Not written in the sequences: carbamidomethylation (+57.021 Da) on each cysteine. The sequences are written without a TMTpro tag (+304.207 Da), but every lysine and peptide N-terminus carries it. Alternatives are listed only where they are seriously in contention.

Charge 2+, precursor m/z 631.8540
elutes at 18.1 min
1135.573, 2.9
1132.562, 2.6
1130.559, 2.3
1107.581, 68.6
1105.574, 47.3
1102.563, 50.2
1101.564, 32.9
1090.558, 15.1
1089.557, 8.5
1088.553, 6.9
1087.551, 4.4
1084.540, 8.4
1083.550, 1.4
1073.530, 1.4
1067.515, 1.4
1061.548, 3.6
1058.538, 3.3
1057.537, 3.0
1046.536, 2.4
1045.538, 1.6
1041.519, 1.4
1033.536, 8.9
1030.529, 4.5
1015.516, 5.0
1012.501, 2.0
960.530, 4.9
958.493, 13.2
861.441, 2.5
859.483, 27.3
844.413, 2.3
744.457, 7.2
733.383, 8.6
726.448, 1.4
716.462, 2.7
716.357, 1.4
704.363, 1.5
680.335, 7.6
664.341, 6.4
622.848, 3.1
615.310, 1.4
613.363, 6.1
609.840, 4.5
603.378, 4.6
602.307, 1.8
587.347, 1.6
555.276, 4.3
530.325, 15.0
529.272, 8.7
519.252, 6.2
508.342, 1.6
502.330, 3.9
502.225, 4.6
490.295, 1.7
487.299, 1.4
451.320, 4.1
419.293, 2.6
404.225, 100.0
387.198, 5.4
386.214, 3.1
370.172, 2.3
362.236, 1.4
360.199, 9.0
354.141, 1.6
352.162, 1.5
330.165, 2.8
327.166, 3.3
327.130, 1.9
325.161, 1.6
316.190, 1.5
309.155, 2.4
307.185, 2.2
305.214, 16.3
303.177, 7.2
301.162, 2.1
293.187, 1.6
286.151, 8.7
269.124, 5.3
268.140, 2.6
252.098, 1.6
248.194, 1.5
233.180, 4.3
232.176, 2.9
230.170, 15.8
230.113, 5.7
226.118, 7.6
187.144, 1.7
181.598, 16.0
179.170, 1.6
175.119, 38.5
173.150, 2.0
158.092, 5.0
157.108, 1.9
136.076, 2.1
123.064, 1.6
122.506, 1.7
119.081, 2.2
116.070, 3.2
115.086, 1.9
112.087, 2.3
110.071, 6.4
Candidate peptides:
- PQTLDTQR | 99%
Calculated monoisotopic mass: 1261.6951 Da | Precursor mass error: -1.3 ppm | Matched intensity: 38% | Bonds covered: 6 of 7 | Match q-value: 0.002 | Stretches of unproven order: T3-L4
Peaks accounted for: y3 (404.225), y1 (175.119), b5 (859.483), tag ion (305.214), b2 (530.325), y2-17 (286.151), y6 (733.383), b4 (744.457), y2 (303.177), y4 (519.252), b3-18 (613.363), y3-17 (387.198), y1-17 (158.092), b6 (960.530), y4-17 (502.225), a3 (603.378), a2 (502.330), precursor-18(2+) (622.848), y3-18 (386.214), int(TLD) (330.165), a4 (716.462), y7 (861.441), y7-17 (844.413), Imm-R-17 (112.087), y1-18 (157.108), y6-17 (716.357), b4-18 (726.448), y5-17 (615.310)

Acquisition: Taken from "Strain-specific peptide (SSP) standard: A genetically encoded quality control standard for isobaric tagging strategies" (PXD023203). The analysed material came from Mus musculus. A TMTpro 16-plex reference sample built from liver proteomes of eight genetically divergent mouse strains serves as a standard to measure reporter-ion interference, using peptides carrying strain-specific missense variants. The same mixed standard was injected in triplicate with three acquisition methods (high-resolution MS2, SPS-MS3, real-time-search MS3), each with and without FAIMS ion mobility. Sample conditions: material: liver; mixed channels: liver from 8 mouse strains (129S1/SvImJ, A/J, C57BL/6J, CAST/EiJ, NOD/ShiLtJ, NZO/HlLtJ, PWK/PhJ, WSB/EiJ). The sample was digested using trypsin. Spectra from Orbitrap Eclipse, fragmentation method HCD.